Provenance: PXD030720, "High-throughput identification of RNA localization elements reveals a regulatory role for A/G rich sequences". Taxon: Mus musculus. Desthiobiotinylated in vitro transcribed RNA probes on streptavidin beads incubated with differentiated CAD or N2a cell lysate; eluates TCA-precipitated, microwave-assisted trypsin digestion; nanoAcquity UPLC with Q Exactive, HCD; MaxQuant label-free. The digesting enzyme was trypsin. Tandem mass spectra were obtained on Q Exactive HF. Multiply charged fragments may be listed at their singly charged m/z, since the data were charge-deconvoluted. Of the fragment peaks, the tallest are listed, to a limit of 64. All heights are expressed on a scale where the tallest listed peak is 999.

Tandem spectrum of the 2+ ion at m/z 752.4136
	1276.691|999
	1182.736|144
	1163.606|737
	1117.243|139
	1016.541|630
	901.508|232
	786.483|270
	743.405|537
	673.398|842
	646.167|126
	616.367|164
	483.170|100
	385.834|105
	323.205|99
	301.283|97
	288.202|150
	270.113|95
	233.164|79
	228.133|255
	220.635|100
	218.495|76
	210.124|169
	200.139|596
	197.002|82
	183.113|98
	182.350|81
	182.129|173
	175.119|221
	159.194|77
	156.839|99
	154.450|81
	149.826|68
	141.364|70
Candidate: QVLFDDIGQSLIR (very high, 99%)
Monoisotopic mass: 1502.8093 Da
Bond coverage: 8 of 12
Measured neutral mass: 1502.813 Da
Residues whose order the peaks leave open: Q1-V2, G8-L11
Interpreted peaks:
	1276.691|999 y11+
	1182.736|144 ?
	1163.606|737 y10+
	1117.243|139 ?
	1016.541|630 y9+
	901.508|232 y8+
	786.483|270 y7+
	743.405|537 prec-H2O++
	673.398|842 y6+
	646.167|126 ?
	616.367|164 ?
	483.170|100 ?
	385.834|105 ?
	323.205|99 b3-H2O+
	301.283|97 ?
	288.202|150 y2+
	270.113|95 ?
	233.164|79 ?
	228.133|255 b2+
	220.635|100 ?
	218.495|76 ?
	210.124|169 b2-H2O+
	200.139|596 a2+
	197.002|82 ?
	183.113|98 ?
	182.350|81 ?
	182.129|173 ?
	175.119|221 y1+
	159.194|77 ?
	156.839|99 ?
	154.450|81 ?
	149.826|68 ?
	141.364|70 ?